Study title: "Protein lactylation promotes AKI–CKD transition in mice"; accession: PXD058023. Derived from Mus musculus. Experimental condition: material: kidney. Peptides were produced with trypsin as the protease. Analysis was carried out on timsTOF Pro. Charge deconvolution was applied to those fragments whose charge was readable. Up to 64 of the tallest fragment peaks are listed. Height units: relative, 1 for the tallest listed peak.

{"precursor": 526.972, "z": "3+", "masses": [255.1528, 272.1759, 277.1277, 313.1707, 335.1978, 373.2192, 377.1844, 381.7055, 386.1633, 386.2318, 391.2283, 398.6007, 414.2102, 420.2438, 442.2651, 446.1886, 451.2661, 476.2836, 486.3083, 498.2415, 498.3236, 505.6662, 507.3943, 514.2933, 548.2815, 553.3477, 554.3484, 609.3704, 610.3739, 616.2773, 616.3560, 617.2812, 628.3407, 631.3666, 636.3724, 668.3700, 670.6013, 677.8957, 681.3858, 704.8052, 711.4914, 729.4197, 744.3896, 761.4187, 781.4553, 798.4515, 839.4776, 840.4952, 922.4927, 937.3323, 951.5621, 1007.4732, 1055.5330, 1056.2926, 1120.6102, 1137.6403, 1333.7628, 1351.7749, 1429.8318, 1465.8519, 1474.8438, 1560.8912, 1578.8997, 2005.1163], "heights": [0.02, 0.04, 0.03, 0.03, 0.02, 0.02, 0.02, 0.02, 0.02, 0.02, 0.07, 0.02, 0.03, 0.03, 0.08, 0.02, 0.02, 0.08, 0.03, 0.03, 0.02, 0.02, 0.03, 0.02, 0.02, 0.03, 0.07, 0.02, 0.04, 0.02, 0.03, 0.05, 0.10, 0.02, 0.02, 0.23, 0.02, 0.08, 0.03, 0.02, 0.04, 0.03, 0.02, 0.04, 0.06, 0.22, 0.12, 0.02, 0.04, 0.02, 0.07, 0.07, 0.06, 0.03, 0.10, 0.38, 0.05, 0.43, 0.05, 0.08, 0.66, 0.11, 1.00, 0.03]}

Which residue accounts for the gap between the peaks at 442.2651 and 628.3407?
Peak-to-peak difference 186.0756; matches tryptophan (W), residue mass 186.0793.

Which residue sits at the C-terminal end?
K (lysine).

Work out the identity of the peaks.
553.3477	y5
668.3700	y6
781.4553	y7
391.2283	y7++
951.5621	y9
476.2836	y9++
1137.6403	y10
1351.7749	y11
442.2651	b3
628.3407	b4
798.4515	b6
1120.6102	y10-NH3
1333.7628	y11-H2O
1578.8997	precursor

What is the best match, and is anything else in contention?
NLK(hib)WIGLDLVHGK
Confidence in the match: 90%

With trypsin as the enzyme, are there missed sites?
There are none.

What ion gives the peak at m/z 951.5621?
m/z 951.5621 corresponds to y9, i.e. the last 9 residues (IGLDLVHGK), charge 1+.